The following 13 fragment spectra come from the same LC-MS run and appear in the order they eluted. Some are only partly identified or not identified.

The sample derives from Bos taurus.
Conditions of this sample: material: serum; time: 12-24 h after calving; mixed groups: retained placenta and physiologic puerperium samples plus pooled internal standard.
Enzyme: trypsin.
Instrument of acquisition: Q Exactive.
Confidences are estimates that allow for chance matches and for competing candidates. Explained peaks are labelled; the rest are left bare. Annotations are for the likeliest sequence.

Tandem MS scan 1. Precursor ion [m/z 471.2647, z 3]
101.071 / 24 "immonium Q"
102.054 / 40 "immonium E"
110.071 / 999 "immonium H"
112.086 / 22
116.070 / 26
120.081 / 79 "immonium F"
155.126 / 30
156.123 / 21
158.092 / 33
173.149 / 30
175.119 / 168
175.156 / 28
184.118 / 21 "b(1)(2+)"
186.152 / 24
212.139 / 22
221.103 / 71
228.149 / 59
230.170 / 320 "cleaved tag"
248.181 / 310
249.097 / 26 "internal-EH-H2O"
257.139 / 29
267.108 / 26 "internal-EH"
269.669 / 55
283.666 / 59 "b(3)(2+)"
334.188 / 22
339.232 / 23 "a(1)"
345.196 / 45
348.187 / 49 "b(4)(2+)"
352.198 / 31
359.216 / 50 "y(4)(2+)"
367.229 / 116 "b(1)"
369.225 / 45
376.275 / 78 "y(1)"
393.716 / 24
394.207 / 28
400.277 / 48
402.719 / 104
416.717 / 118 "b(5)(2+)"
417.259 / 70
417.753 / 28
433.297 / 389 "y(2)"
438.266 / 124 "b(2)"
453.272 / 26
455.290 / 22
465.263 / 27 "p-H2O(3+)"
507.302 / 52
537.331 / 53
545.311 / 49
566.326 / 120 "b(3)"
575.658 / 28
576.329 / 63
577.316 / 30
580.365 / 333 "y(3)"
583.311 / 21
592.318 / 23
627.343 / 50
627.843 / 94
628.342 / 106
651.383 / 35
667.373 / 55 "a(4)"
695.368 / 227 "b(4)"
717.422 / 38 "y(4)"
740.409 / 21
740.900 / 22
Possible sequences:
#1 (tmt)-HAQEHFGK(tmt) (near certain)
Mass error: -3.6 ppm
Organism: Bos taurus
Neutral mass: 1410.772 Da
Peptide ends: one end was not made by the enzyme
Order not fixed by the main ion series: none

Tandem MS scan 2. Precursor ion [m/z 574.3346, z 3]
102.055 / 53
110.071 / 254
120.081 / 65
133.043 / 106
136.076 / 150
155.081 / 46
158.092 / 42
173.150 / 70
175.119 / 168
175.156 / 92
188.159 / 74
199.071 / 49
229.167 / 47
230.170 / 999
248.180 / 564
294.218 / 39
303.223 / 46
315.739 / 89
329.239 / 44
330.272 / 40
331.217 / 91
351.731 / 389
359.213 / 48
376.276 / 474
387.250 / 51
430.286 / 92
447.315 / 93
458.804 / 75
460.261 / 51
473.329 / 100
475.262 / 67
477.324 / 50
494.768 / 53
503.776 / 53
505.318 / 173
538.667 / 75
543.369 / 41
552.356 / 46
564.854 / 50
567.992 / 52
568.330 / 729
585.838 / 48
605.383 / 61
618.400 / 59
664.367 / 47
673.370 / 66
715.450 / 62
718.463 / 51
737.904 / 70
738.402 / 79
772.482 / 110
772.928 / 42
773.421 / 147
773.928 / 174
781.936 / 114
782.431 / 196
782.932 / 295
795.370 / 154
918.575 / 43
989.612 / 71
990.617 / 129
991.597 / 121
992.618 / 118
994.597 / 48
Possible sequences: unknown
Neutral mass: 1719.982 Da

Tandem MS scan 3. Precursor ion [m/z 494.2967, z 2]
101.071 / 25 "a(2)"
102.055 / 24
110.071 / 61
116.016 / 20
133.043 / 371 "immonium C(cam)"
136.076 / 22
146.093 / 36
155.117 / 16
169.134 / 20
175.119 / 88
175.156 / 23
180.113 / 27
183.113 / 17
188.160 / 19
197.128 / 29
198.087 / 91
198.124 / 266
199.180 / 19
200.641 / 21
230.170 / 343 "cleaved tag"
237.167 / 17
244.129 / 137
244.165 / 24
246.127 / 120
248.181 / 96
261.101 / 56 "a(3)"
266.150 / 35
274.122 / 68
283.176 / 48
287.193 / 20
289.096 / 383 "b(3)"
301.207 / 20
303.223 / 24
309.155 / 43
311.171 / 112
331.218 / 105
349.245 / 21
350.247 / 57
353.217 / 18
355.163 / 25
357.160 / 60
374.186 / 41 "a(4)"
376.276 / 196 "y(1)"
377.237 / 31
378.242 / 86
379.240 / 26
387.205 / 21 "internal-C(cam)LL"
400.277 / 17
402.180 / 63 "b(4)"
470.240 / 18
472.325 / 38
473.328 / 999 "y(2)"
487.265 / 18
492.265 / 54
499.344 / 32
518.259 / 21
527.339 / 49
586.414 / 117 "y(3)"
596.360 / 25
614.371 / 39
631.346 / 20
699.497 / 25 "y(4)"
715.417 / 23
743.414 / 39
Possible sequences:
#1 GAC(cam)LLPK(tmt) (very likely)
Mass error: +0.3 ppm
Organism: Bos taurus
Neutral mass: 986.579 Da
Order not fixed by the main ion series: G1-C3

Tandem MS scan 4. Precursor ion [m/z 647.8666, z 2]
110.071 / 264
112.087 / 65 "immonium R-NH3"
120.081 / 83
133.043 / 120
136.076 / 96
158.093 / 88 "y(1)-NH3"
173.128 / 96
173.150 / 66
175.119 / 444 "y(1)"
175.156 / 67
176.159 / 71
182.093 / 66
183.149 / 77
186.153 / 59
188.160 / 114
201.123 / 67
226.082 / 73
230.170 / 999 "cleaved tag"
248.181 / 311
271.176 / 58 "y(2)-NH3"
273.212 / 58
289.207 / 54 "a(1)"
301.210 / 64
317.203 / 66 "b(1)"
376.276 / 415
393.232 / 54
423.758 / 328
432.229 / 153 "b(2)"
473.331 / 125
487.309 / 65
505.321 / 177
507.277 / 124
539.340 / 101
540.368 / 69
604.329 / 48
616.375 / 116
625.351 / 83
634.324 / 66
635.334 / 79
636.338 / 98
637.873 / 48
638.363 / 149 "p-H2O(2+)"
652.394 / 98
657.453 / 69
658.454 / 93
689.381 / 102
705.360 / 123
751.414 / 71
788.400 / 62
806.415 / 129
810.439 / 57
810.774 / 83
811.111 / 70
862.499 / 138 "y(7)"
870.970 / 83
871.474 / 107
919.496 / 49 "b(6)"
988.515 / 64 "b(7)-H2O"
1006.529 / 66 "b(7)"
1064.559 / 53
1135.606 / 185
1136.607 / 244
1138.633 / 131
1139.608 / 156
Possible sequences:
#1 (tmt)-SDMVRTSLR selected as M+1 (likely)
#2 (tmt)-SLQMVMSLR selected as M+1 (long shot)
Neutral mass: 1293.719 Da (M+1 peak)

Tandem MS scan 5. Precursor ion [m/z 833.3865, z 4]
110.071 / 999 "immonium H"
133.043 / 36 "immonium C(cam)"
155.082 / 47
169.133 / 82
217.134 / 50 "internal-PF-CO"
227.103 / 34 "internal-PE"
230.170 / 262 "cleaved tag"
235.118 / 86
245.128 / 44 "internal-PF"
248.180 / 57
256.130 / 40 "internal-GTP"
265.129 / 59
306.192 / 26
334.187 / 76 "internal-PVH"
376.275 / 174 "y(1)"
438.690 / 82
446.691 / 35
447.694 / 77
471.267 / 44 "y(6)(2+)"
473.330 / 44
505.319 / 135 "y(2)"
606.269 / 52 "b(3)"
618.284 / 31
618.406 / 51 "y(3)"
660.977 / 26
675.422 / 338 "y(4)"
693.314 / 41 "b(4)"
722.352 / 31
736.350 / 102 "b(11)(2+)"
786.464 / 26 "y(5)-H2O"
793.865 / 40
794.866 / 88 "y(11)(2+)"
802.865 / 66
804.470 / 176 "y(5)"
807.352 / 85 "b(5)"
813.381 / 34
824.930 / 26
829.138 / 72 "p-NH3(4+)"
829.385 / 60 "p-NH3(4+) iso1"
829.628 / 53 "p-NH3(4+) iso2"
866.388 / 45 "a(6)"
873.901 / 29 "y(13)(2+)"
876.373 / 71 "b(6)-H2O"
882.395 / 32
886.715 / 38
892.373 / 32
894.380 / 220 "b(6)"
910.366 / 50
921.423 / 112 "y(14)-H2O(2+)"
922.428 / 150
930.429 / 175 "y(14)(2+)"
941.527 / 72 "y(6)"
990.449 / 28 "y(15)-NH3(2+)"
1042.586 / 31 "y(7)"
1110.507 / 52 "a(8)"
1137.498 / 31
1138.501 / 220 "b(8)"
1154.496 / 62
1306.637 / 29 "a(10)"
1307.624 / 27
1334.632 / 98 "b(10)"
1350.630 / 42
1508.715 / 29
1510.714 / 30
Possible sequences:
#1 (tmt)-SC(cam)ESNSPFPVHP(ox)GTPEC(cam)C(cam)THEGLEK(tmt) (likely)
#2 (tmt)-SC(cam)ESNSPFPVHPGTP(ox)EC(cam)C(cam)THEGLEK(tmt) (long shot)
Neutral mass: 3329.517 Da

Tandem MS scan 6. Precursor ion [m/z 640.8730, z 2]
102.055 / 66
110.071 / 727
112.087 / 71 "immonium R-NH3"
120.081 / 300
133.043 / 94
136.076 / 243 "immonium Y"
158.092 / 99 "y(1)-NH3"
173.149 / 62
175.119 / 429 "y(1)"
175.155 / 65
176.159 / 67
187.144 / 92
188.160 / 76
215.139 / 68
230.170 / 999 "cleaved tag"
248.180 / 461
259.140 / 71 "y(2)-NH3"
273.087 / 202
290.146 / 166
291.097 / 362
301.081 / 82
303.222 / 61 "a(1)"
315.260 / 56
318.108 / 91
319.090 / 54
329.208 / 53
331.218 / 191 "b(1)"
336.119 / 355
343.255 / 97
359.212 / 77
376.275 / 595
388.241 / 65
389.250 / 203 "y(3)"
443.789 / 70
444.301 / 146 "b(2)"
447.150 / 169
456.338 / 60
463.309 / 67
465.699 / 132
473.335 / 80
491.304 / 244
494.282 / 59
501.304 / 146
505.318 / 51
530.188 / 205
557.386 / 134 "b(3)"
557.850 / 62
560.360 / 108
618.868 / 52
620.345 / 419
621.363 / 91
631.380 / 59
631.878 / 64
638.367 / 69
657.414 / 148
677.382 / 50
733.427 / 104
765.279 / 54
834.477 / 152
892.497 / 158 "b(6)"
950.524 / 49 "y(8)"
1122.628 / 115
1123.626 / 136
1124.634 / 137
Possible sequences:
#1 (tmt)-TLIYGDLTR (likely)
Neutral mass: 1279.731 Da

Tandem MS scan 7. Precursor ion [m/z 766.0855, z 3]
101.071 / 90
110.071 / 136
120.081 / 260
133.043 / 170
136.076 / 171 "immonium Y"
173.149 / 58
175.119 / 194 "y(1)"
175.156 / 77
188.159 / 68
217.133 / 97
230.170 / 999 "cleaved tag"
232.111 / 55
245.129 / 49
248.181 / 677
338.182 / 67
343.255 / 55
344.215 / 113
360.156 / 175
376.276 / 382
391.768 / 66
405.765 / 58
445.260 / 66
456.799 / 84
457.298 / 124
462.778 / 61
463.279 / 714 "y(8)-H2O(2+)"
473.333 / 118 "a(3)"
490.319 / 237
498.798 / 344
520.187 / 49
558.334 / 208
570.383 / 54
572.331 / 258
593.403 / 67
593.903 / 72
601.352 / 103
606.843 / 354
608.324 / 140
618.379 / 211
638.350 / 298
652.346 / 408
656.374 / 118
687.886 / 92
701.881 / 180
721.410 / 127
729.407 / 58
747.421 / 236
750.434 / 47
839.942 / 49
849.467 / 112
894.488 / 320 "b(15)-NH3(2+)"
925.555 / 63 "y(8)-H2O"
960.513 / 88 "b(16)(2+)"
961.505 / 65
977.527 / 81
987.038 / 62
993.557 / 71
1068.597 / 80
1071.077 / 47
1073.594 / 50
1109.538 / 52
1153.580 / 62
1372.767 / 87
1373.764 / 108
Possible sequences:
#1 (tmt)-SALYSSSDPLTLLRADTVR selected as M+2 (toss-up)
#2 (tmt)-NLPIPDTIQDVENNQK(tmt) (long shot)
Neutral mass: 2295.235 Da (M+2 peak)

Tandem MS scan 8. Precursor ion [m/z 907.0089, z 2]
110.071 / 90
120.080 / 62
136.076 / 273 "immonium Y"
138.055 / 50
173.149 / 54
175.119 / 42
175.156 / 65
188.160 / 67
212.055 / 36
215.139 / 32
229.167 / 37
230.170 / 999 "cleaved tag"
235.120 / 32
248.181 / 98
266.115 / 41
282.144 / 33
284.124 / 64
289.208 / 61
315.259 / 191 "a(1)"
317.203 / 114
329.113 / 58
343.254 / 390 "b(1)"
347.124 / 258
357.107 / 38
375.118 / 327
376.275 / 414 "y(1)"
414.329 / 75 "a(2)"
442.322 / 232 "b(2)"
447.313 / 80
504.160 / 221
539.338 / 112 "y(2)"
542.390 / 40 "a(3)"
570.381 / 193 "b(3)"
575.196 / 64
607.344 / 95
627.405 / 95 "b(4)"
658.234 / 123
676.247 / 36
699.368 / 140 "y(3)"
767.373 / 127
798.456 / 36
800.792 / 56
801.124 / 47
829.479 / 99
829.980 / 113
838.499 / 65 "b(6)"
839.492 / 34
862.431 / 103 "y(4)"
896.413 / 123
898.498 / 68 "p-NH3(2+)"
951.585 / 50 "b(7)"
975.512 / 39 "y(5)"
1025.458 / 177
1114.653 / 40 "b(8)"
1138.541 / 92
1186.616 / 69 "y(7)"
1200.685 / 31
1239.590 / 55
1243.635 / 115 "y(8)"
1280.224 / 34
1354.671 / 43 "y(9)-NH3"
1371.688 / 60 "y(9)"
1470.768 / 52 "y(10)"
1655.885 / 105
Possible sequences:
#1 (tmt)-LVQGPNLYC(cam)YK(tmt) (near certain)
Mass error: +1.3 ppm
Organism: Bos taurus
Neutral mass: 1812.003 Da
Peptide ends: one end was not made by the enzyme
Order not fixed by the main ion series: P5-N6

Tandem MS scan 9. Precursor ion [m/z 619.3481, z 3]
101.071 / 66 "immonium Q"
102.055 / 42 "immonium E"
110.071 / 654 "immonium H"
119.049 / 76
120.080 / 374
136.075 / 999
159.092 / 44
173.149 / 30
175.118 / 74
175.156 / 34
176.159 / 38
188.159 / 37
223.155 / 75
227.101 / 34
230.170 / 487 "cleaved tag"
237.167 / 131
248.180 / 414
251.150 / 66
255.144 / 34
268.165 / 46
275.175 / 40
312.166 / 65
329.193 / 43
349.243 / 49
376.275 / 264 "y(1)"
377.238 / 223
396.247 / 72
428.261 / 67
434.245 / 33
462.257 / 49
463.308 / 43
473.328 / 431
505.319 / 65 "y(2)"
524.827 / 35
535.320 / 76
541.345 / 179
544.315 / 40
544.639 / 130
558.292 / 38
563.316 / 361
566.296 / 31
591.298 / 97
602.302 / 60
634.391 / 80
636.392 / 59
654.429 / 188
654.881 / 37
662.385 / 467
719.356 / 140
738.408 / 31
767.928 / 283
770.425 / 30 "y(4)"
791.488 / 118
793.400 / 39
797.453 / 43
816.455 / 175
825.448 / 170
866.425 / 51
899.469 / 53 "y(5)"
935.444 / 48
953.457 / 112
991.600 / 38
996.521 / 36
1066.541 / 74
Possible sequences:
#1 (tmt)-LEQQAREHQEK(tmt) selected as M+2 (long shot)
Neutral mass: 1855.022 Da (M+2 peak)

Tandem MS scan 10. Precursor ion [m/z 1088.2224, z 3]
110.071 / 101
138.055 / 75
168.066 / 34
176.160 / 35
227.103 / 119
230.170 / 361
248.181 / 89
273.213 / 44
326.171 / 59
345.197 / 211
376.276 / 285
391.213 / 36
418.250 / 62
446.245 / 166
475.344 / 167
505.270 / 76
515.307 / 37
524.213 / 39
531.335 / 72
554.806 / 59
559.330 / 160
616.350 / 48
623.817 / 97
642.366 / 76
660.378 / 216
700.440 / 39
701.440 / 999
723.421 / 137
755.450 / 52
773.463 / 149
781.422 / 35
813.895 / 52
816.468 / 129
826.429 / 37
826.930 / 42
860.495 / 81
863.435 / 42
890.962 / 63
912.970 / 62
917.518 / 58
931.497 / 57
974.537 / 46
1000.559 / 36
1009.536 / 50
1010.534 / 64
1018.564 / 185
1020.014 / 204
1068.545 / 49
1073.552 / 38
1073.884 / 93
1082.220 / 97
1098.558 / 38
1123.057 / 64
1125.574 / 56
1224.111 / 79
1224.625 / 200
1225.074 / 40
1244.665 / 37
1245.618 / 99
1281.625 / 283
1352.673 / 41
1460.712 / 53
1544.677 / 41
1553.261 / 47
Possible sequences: none found
Neutral mass: 3261.645 Da

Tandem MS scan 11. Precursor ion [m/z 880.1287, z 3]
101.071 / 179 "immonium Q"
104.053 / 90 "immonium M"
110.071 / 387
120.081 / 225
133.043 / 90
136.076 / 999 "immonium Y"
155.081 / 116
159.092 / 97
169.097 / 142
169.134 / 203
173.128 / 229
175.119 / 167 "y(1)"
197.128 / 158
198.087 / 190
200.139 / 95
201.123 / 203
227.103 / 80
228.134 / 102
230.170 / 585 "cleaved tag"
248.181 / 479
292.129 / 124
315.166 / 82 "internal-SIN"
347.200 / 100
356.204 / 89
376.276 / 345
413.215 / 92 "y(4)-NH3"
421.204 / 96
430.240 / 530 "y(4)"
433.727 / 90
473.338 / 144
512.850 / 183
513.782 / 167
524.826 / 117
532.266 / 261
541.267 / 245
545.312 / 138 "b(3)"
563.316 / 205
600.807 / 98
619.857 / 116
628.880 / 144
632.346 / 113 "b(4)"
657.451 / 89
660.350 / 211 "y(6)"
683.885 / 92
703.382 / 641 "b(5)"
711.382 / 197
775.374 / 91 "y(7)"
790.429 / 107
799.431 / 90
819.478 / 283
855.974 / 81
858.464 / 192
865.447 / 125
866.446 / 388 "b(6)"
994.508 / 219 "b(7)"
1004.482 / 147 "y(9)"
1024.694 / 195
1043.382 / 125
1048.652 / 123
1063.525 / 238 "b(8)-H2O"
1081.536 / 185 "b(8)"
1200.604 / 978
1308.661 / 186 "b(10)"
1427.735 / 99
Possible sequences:
#1 (tmt)-LSDSAYQSINIP(ox)VTQDMVPSAR selected as M+1 (very likely)
Organism: Bos taurus
Neutral mass: 2637.364 Da (M+1 peak)
Order not fixed by the main ion series: L1-D3, I9-N10, I11-V13, T14-Q15, M17-V18, P19-A21

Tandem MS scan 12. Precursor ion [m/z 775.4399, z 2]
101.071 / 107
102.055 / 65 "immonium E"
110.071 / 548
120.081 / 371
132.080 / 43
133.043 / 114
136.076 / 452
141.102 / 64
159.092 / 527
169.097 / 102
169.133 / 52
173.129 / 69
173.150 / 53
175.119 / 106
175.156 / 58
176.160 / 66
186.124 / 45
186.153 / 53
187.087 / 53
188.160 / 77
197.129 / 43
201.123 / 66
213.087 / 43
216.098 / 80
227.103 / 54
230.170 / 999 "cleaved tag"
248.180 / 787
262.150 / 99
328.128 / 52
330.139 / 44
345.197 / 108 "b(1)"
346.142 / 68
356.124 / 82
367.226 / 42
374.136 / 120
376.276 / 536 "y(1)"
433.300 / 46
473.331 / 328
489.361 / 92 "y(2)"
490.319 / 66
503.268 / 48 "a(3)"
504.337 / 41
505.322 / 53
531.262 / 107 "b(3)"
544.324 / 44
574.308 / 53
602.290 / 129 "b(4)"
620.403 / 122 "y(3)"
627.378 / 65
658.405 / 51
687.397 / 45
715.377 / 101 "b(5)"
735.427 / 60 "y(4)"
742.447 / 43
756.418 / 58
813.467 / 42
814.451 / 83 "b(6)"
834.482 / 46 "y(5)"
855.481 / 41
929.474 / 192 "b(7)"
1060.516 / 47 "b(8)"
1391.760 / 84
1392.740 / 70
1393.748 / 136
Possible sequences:
#1 (tmt)-DGEALVDMLK(tmt) selected as M+1 (near certain)
Organism: Bos taurus
Neutral mass: 1548.865 Da (M+1 peak)
Order not fixed by the main ion series: G2-E3

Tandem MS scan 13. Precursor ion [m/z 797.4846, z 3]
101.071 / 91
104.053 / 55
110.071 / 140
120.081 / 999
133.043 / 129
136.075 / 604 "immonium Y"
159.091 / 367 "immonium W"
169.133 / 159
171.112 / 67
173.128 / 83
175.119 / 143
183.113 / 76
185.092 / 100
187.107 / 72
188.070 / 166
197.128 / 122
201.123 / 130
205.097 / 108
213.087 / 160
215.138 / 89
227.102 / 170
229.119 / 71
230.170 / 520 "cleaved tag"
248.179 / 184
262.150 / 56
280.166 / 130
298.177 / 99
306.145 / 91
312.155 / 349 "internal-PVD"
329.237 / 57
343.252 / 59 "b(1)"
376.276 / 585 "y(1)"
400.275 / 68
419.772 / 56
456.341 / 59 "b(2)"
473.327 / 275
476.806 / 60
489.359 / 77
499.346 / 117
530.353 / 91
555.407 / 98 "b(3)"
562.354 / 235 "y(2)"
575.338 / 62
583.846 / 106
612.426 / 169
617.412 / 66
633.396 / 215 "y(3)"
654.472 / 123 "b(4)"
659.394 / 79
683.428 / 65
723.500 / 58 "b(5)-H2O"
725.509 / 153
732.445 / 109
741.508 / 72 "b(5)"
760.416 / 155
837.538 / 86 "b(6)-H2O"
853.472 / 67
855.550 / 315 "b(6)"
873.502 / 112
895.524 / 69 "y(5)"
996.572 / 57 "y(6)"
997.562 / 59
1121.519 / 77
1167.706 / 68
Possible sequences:
#1 (tmt)-LLVVSNPVDILTYVAWK(tmt) selected as M+2 (near certain)
Neutral mass: 2389.432 Da (M+2 peak)
Order not fixed by the main ion series: P7-L11, Y13-V14